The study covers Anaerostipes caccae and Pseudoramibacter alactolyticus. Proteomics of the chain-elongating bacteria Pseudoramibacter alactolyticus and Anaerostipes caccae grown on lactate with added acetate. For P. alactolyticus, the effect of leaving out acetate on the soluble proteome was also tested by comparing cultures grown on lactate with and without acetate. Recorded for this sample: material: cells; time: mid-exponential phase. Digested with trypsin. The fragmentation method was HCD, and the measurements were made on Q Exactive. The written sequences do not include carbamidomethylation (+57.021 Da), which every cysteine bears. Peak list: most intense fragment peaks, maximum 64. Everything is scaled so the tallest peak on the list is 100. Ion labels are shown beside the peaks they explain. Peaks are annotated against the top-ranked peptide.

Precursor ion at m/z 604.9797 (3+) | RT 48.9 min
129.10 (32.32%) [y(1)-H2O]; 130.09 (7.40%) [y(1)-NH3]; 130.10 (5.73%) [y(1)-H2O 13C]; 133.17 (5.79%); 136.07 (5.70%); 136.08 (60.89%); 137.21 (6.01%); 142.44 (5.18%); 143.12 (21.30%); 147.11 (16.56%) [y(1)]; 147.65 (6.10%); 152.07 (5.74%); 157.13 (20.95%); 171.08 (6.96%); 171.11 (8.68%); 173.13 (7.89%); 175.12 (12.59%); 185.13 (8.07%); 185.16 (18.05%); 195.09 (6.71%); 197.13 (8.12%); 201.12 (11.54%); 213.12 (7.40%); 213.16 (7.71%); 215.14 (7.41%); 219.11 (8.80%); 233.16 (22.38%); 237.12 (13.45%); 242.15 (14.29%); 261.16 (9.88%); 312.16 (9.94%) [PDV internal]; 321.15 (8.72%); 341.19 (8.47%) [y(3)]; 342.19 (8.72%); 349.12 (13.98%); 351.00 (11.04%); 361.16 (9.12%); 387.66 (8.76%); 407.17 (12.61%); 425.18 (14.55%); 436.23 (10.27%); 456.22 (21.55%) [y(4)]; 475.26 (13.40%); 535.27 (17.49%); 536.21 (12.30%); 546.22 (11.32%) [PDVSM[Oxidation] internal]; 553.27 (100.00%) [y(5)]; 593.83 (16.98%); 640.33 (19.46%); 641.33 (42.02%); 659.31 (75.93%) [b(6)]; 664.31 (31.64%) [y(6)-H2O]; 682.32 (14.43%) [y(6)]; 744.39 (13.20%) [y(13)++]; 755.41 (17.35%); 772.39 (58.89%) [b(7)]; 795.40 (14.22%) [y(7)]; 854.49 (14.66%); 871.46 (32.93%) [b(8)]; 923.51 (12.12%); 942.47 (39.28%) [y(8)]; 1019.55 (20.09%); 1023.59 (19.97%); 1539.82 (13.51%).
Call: IPDVSM[Oxidation]LVFIEPN[Deamidated]GHK [confident, 98%]
Modifications: oxidation on M6 and deamidation on N13 | Molecular formula: C82H129N19O25S | Error: +2.5 ppm | Bond coverage: 10 of 15 | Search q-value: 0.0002 | Protein: PTS system, glucose subfamily, IIA component (ptbA, B0MHY1) | Protein's organism: Anaerostipes caccae | Measured neutral mass: 1811.917 Da